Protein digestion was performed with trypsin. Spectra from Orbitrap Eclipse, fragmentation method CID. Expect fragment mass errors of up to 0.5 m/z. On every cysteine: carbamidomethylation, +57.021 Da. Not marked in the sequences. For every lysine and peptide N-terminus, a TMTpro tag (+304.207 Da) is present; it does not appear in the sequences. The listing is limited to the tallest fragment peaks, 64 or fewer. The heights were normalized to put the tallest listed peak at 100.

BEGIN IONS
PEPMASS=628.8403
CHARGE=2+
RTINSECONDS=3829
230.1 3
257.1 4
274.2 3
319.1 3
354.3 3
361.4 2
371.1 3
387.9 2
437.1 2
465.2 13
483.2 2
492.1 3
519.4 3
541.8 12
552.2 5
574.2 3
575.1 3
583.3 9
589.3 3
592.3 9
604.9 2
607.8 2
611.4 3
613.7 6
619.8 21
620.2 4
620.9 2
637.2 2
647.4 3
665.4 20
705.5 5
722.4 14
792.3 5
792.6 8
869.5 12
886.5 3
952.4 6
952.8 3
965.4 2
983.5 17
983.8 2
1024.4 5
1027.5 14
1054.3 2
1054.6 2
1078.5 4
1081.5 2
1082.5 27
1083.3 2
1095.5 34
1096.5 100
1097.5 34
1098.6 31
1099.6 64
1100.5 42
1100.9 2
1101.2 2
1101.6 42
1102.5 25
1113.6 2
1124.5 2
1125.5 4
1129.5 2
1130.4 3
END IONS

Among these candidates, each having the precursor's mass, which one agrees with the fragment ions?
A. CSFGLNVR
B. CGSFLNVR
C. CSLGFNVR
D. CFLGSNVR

Result: C, CSLGFNVR. Matches (b and y ions) = 9 for A, 7 for B, 12 for C and 7 for D.

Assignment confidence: near certain, 99%
Fragment annotation:
- y2-NH3, 257.1
- y2, 274.2
- b1, 465.2
- b2, 552.2
- y5, 592.3
- prec-H2O²⁺, 619.8
- b3-H2O, 647.4
- b3, 665.4
- y6, 705.5
- b4, 722.4
- b5, 869.5
- b6-H2O, 965.4
- b6, 983.5
- a7, 1054.6
- b7, 1082.5